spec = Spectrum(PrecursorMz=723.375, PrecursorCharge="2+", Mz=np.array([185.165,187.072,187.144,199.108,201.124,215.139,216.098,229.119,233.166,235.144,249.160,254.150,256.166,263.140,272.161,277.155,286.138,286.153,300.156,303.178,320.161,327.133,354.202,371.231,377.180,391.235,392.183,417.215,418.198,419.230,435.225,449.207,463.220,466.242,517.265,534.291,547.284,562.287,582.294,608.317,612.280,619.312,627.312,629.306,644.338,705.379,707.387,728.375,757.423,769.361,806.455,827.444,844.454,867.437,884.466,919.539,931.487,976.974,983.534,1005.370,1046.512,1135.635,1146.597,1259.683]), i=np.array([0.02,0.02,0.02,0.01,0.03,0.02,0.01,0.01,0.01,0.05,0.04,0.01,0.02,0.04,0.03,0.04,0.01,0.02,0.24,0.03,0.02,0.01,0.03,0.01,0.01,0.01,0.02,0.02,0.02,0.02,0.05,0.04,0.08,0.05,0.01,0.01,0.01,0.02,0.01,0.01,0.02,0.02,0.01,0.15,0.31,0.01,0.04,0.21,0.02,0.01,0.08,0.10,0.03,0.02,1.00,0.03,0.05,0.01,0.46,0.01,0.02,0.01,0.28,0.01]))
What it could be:
1. ADIYVGVVYYQR (prob. 99%)
Mods: none; Elemental formula: C68H100N16O19; Calculated monoisotopic mass: 1444.7351 Da; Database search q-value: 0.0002; Protein: DNA-directed RNA polymerase I subunit RPA135 (RPA135, P22138); Position in protein: 1024-1035; Protein's organism: Saccharomyces cerevisiae; Neutral mass: 1444.735 Da; Order not fixed by the main ion series: A1-D2, Q11-R12
Peak labels:
mz,ion
187.072,b2
201.124,internal DI-CO
229.119,internal DI
235.144,internal YV-CO
249.160,internal IY-CO
256.166,internal VGV
263.140,internal YV
272.161,a3
277.155,internal IY
286.153,y2-NH3
300.156,b3
303.178,y2
320.161,internal YVG
327.133,internal YY
392.183,internal DIY
419.230,internal YVGV
435.225,a4
463.220,b4
466.242,y3
534.291,a5
562.287,b5
612.280,y4-NH3
619.312,b6
629.306,y4
728.375,y5
827.444,y6
867.437,y7-NH3
884.466,y7
983.534,y8
1146.597,y9
1259.683,y10

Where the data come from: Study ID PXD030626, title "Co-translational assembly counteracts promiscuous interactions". organism=Saccharomyces cerevisiae. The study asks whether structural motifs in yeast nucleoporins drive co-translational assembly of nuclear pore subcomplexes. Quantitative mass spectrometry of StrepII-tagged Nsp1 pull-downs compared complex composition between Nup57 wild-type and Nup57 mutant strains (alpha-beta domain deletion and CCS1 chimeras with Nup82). Experimental condition: material: affinity pull-down eluate. The enzyme used for digestion was trypsin. The mass spectrometer was Orbitrap Fusion Lumos. Fragment peaks have been charge-reduced to 1+ wherever their charge could be determined.